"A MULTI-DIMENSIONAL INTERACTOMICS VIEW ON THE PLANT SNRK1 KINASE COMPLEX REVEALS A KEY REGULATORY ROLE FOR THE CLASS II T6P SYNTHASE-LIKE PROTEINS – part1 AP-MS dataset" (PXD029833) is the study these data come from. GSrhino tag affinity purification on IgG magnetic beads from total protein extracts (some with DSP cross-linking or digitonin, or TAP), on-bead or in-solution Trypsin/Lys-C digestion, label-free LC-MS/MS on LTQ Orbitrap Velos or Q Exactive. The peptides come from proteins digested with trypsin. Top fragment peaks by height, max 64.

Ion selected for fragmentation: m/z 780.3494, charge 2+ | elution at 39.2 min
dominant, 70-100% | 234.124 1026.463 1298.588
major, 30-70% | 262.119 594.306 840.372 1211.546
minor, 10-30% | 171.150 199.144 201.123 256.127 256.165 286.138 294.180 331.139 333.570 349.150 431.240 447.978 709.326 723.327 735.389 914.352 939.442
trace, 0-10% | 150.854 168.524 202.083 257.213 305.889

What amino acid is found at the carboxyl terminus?
K = lysine.

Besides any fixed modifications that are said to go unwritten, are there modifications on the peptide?
None.

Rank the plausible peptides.
NFSNASVMDYHFK (confidence 99%)

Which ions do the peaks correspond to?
{"y2": 294.18, "y3": 431.24, "y4": 594.31, "y5": 709.33, "y6": 840.37, "y7": 939.44, "y8": 1026.46, "y10": 1211.55, "y11": 1298.59, "y12^2": 723.33, "b2": 262.12, "b3": 349.15, "b3-18": 331.14, "a2": 234.12, "internal-SN": 202.08}

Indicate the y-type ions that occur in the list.
y2, y3, y4, y5, y6, y7, y8, y10, y11 and y12.

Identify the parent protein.
Expressed protein (At2g36930, Q9SJL4), residues 146 to 158 (not unique: other genes encoding it, 3).